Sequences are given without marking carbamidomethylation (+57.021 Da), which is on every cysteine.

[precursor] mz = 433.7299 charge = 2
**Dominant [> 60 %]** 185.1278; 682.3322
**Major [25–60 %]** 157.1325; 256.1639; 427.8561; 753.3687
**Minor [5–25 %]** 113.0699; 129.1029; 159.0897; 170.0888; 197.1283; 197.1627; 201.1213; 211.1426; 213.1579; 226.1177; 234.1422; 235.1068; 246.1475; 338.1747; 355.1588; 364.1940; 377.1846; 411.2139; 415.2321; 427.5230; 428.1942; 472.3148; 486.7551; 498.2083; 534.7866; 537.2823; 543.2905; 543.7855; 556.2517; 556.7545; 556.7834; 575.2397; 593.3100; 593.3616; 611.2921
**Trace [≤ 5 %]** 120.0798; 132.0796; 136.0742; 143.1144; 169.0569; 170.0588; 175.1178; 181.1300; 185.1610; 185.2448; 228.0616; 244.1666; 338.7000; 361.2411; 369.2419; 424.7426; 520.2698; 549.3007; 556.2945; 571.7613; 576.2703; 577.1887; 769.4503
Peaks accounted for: y1 = 175.1178, y2 = 338.1747, y3 = 498.2083, y4 = 611.2921, y5 = 682.3322, y6 = 753.3687, y6 2+ = 377.1846, b2 = 185.1278, b3 = 256.1639, b4 = 369.2419, a2 = 157.1325, Imm-Y = 136.0742
Candidate sequences:
  LAALCYR - 0.99
Mods: only the fixed ones; Error: -3.2 ppm; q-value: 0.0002; Stretches of unproven order: none

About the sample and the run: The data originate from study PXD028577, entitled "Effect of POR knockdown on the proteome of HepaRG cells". organism=Homo sapiens. The sample: strain: HepaRG; material: differentiated HepaRG cells; genotype: vector control. Digestion: trypsin. The experiment used 6550 iFunnel Q-TOF LC/MS as its mass spectrometer.